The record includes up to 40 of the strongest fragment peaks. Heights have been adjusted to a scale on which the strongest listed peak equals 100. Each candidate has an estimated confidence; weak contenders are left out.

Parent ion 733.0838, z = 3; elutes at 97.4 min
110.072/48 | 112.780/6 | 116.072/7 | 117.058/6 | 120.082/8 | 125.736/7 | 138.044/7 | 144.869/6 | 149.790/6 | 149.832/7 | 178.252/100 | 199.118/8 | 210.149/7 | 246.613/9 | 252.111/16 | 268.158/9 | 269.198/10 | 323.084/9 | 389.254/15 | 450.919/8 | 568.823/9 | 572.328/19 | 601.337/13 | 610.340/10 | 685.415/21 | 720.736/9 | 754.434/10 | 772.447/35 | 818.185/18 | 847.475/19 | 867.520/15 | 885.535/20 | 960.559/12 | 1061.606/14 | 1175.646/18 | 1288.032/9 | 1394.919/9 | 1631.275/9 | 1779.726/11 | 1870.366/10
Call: [+229.1629]-SSPALSLHNTIFVPDTLR
Match confidence: very strong
Molecular formula: C96[13C]4H162N25[15N]O29 | Calculated mass: 2196.2106 Da | Precursor error: +8.6 ppm | Intensity explained: 51% | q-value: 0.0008 | Protein: Catalase (Dhaf_1029, B8FZL5) | Protein positions: 518-535 | Taxon: Desulfitobacterium hafniense | Stretches of unproven order: S1-A4, F12-V13, P14-D15, T16-R18
Peak annotations: 110.072 [imm. H] | 120.082 [imm. F] | 252.111 [int HN] | 389.254 [y3] | 568.823 [b9^2] | 572.328 [b4] | 601.337 [y5] | 610.340 [b10-18^2] | 685.415 [b5] | 754.434 [b6-18] | 772.447 [b6] | 847.475 [y7] | 867.520 [b7-18] | 885.535 [b7] | 960.559 [y8] | 1061.606 [y9] | 1175.646 [y10]

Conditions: Biological source: Desulfitobacterium hafniense DCB-2. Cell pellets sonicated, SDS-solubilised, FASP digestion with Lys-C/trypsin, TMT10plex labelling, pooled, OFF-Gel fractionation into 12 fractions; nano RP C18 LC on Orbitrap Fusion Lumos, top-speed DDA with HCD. Experimental condition: strain: DCB-2; material: cells; extract: OFF-Gel peptide fraction; fraction: 09. The proteins had been digested by trypsin. How were the spectra acquired? On Orbitrap Fusion Lumos, using HCD.